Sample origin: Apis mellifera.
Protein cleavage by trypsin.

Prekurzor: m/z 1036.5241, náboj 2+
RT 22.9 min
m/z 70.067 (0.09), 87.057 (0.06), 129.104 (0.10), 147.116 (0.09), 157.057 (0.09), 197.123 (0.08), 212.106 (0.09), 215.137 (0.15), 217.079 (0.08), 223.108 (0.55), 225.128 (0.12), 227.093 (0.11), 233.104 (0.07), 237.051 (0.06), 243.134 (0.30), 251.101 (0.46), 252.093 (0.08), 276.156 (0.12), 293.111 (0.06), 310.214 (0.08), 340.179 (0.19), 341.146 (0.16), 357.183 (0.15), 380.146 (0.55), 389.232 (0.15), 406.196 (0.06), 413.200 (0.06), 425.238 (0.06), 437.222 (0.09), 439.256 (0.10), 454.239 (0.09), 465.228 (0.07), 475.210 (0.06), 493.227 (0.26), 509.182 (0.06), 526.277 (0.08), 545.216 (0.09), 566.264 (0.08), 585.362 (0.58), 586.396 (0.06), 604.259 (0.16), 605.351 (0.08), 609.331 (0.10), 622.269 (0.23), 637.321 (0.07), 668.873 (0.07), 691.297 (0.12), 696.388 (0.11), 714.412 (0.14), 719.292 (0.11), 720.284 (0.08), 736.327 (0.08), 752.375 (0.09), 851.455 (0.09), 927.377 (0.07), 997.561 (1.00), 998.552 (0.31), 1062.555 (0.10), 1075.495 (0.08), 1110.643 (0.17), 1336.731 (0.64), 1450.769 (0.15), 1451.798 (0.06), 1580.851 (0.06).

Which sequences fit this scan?
1. SYELENPELPSVEPVLEK, probability 0.99

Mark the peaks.
| m/z | ion |
|---|---|
| 147.116 | y1 +K |
| 276.156 | y2 +E |
| 389.232 | y3 +L |
| 585.362 | y5 +PV |
| 714.412 | y6 +E |
| 997.561 | y9 +PSV |
| 1110.643 | y10 +L |
| 1336.731 | y12 +PE |
| 668.873 | y12(2+) |
| 1450.769 | y13 +N |
| 251.101 | b2 +SY |
| 380.146 | b3 +E |
| 493.227 | b4 +L |
| 622.269 | b5 +E |
| 736.327 | b6 +N |
| 1075.495 | b9 +PEL |
| 129.104 | y1-18 |
| 696.388 | y6-18 |
| 475.210 | b4-18 |
| 604.259 | b5-18 |
| 719.292 | b6-17 |
| 223.108 | a2 |
| 465.228 | a4 |
| 212.106 | internal NP |
| 215.137 | internal EL-28 |
| 225.128 | internal EL-18 |
| 243.134 | internal EL |
| 293.111 | internal YE |
| 310.214 | internal PVL |
| 341.146 | internal ENP |
| 357.183 | internal LEN |
| 406.196 | internal YEL |
| 413.200 | internal PSVE |
| 425.238 | internal VEPV |
| 439.256 | internal EPVL |
| 609.331 | internal PSVEPV |
| 70.067 | imm. P |
| 87.057 | imm. N |
| 720.284 | b6-17 M+1 |
| 998.552 | y9 M+1 |

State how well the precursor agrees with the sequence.
From the calculated m/z, 1036.5253, an error of -1.2 ppm follows.

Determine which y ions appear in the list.
y1, y2, y3, y5, y6, y9, y10, y12 and y13.